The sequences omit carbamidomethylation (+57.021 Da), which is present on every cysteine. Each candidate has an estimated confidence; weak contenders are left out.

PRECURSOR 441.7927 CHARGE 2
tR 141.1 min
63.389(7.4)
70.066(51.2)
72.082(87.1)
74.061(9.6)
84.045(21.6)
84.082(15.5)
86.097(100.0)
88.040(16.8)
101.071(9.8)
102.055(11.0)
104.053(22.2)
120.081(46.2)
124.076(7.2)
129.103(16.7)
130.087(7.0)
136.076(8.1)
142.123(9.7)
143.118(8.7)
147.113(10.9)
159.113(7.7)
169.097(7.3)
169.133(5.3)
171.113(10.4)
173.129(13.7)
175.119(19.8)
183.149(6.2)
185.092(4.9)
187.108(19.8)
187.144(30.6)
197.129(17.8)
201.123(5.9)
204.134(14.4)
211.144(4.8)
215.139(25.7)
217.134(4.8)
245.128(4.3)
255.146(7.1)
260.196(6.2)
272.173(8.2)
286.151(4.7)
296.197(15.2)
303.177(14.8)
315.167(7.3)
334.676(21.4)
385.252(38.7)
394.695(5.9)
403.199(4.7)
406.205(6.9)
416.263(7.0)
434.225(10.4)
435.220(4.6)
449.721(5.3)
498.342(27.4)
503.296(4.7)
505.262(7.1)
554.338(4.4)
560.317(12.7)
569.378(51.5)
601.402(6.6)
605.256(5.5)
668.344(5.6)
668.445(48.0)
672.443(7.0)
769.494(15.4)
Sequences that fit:
#1 LTVALLPR 99%
Mods: none
Share of listed intensity explained: 55%
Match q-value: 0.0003
Measured neutral mass: 881.571 Da
Order not fixed by the main ion series: none
Peak annotations:
- 70.066: imm. P
- 72.082: imm. V
- 74.061: imm. T
- 86.097: imm. L/I
- 143.118: VA-28 internal
- 171.113: VA internal
- 173.129: TV-28 internal
- 175.119: y1
- 183.149: LP-28 internal
- 187.144: a2
- 197.129: b2-18
- 201.123: TV internal
- 211.144: LP internal
- 215.139: b2
- 255.146: y2-17
- 272.173: y2
- 296.197: b3-18
- 498.342: y4
- 569.378: y5
- 668.445: y6
- 769.494: y7

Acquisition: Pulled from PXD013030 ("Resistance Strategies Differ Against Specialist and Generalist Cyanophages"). Sample details: organism: Synechococcus; treatment: cyanophage infection. Protease for the digest: trypsin. Acquisition details: instrument Q Exactive, fragmentation HCD.